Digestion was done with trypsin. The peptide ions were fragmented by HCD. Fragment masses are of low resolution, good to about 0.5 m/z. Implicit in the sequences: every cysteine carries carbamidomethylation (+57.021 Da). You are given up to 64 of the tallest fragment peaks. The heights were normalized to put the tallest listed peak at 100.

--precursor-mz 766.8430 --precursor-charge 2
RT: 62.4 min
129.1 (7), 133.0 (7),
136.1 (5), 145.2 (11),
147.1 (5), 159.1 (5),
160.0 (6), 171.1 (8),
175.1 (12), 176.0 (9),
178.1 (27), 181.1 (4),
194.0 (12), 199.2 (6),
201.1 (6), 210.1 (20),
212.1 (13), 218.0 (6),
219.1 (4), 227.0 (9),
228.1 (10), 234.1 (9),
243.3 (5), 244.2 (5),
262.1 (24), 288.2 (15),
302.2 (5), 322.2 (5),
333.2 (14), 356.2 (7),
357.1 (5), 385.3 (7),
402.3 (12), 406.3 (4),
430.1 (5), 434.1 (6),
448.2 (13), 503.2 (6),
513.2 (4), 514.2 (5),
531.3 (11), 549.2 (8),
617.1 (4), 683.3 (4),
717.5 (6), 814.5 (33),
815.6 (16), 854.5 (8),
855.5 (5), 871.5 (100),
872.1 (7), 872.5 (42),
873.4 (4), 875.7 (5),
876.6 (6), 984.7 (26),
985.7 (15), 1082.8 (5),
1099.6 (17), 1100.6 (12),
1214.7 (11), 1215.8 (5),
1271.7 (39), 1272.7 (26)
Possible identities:
1. TCGDDIGPWENLR - 0.99
Formula: C64H97N19O23S | Bond coverage: 10 of 12 | Order not fixed by the main ion series: T1-C2, W9-E10
Labelled peaks: 175.1 is y1, 288.2 is y2, 402.3 is y3, 717.5 is y5, 814.5 is y6, 871.5 is y7, 984.7 is y8, 1099.6 is y9, 1214.7 is y10, 1271.7 is y11, 262.1 is b2, 434.1 is b4, 549.2 is b5, 385.3 is y3-NH3, 854.5 is y7-NH3, 244.2 is b2-H2O, 302.2 is b3-NH3, 234.1 is a2, 406.3 is a4, 531.3 is b5-H2O or y4, 159.1 is W immonium, 815.6 is y6 iso1, 855.5 is y7-NH3 iso1, 985.7 is y8 iso1, 1100.6 is y9 iso1, 1215.8 is y10 iso1, 1272.7 is y11 iso1